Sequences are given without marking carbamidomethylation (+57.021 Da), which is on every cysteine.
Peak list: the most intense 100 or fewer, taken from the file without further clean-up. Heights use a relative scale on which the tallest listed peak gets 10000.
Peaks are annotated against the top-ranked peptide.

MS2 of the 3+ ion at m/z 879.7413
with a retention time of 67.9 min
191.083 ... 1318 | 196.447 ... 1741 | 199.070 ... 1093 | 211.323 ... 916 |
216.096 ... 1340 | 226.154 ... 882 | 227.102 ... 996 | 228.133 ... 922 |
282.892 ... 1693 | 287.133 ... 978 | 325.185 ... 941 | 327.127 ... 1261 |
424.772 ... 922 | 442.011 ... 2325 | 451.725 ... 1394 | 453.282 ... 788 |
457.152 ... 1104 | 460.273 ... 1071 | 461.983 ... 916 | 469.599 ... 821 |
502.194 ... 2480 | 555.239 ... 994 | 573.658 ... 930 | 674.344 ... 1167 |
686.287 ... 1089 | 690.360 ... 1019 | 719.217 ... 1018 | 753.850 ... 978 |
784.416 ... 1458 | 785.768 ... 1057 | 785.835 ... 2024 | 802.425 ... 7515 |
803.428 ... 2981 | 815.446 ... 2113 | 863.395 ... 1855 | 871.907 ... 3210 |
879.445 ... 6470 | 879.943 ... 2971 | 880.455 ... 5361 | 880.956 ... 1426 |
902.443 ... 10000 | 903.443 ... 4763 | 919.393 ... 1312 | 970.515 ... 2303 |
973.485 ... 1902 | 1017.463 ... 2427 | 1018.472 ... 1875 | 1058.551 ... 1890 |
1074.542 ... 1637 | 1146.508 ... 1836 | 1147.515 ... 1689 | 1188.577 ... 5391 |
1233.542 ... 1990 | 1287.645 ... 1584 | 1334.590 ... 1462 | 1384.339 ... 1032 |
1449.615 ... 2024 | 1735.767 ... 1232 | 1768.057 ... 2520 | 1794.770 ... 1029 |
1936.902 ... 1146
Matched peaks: 226.154 (b(2)), 451.725 (y(8)++), 457.152 (int EDPD), 460.273 (y(4)), 502.194 (int PASMD), 690.360 (y(6)), 784.416 (b(8)-H2O), 802.425 (b(8)), 803.428 (b(8) 13C), 902.443 (y(8)), 903.443 (y(8) 13C), 970.515 (b(10)), 1017.463 (y(9)), 1018.472 (y(9) 13C), 1146.508 (y(10)), 1147.515 (y(10) 13C), 1188.577 (b(12)), 1233.542 (y(11)), 1334.590 (y(12)), 1449.615 (y(13)), 1735.767 (b(17))
ID: KPSSSTTLPASMDTSEDPDTEEALK
Est. probability: 90%
Elemental formula: C108H177N27O47S | Precursor error: +0.4 ppm | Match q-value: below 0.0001 | From protein: Striatin (STRN, A0A671UC45) | Location: 254-278 | Organism: Sparus aurata | Order taken from the database: K1-P2, S3-L8, P9-A10, S11-M12, P18-D19, T20-E21, E22-K25

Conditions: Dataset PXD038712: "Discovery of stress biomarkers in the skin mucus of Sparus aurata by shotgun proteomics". Species of origin: Sparus aurata. Sample details: material: skin mucus; treatment: hypoxia. Digested with trypsin. MS/MS acquired on Q Exactive.